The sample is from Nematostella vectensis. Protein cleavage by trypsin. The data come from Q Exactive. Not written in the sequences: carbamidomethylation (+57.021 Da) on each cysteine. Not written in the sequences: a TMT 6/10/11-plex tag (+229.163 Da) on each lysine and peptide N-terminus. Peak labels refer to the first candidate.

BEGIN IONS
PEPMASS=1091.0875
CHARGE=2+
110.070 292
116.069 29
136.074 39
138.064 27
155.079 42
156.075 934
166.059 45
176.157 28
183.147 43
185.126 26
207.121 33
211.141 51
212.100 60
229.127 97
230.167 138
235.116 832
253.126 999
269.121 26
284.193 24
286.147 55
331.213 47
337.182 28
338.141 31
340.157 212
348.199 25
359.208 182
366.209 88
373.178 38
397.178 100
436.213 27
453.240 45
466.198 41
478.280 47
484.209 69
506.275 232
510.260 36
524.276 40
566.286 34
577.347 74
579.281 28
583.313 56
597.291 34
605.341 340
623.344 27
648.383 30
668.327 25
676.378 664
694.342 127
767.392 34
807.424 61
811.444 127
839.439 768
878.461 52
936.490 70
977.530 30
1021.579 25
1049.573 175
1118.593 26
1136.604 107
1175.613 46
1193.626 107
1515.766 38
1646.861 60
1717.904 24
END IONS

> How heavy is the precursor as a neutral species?
M = (m/z − 1.00728) × 2 = 2180.160 Da.

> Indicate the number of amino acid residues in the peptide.
19 residues.

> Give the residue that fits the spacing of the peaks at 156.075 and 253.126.
The peaks are 97.051 apart, matching proline (P) with residue mass 97.053.

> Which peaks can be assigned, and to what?
mz,ion
156.075,y1
253.126,y2
366.209,y3
623.344,y13(2+)
359.208,b1
506.275,b2
605.341,b3
676.378,b4
839.439,b5
936.490,b6
1049.573,b7
1136.604,b8
1193.626,b9
138.064,y1-18
235.116,y2-18
348.199,y3-18
1118.593,b8-18
1175.613,b9-18
331.213,a1
478.280,a2
577.347,a3
648.383,a4
811.444,a5
1021.579,a7
155.079,internal GP
183.147,internal PL-28
185.126,internal IA
211.141,internal PL
212.100,internal GPG
269.121,internal GPGG
284.193,internal IAV
340.157,internal PGGQ
453.240,internal PGGQI
524.276,internal PGGQIA
110.070,imm. H
136.074,imm. Y
230.167,cleaved tag

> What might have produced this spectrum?
EFVAYPLSGPGGQIAVLPH
How sure: almost certain, 99%

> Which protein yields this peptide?
Coronin (NEMVEDRAFT_v1g157985, A7RFP3), residues 513 to 531.